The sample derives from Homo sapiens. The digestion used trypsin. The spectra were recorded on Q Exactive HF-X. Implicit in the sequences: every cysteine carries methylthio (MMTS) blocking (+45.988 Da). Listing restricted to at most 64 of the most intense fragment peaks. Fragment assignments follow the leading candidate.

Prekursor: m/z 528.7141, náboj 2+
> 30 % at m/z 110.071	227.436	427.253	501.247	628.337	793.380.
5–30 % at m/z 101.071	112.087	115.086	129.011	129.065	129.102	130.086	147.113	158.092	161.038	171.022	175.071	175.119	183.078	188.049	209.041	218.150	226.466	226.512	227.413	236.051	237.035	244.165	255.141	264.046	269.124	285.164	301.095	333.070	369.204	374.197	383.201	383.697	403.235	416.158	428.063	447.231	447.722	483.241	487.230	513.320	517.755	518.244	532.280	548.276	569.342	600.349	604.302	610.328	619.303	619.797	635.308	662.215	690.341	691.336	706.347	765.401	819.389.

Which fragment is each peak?
  175.119 y1 +R
  447.231 y4 +SQG
  548.276 y5 +T
  635.308 y6 +S
  706.347 y7 +A
  793.380 y8 +S
  264.046 b2 +NC
  158.092 y1-NH3
  333.070 b3-H2O
  236.051 a2
  101.071 Imm-Q
  112.087 Imm-R-NH3

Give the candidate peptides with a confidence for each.
#1 NCSASTSQGR: secure, 99%

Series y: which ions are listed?
y1, y4, y5, y6, y7 and y8.

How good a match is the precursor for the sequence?
The error is +1.2 ppm, given a calculated m/z of 528.7135.